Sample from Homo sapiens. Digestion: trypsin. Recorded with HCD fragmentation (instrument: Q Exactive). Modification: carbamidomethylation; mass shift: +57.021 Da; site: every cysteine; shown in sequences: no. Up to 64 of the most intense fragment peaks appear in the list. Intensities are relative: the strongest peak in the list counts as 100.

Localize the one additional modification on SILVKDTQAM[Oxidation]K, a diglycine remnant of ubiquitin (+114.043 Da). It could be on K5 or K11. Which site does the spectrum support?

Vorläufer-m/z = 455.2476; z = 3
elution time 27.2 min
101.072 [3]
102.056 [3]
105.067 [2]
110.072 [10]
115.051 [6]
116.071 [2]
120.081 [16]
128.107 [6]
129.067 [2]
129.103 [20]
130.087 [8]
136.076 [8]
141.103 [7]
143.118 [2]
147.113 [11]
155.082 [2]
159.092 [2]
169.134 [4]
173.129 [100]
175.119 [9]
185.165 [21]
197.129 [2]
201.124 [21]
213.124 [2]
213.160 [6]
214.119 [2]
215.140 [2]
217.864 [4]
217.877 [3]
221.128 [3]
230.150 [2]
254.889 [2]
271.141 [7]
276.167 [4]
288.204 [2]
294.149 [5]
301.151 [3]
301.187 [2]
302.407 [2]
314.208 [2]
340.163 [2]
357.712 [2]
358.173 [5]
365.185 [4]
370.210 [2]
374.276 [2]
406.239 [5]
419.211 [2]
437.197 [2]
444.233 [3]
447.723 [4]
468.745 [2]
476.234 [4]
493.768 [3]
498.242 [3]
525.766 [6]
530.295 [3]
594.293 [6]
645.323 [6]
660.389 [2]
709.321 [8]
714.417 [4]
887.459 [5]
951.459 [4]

y1 at 147.113, y5 at 594.293 and y6 at 709.321 will fit K5 but will not fit K11. Result: site K5, SILVK[GG]DTQAM[Oxidation]K.

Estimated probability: 0.99
Interpreted peaks:
101.072  Imm-Q
129.103  y1-18
130.087  y1-17
147.113  y1
173.129  a2
185.165  internal LV-28
201.124  b2
213.160  internal LV
230.150  y2-64
294.149  y2
301.151  internal TQA
301.187  y3-64
314.208  b3
358.173  internal K[GG]D
365.185  y3
444.233  y7-64^2
476.234  y7^2
493.768  y8-64^2
525.766  y8^2
530.295  y5-64
594.293  y5
645.323  y6-64
709.321  y6
887.459  y7-64
951.459  y7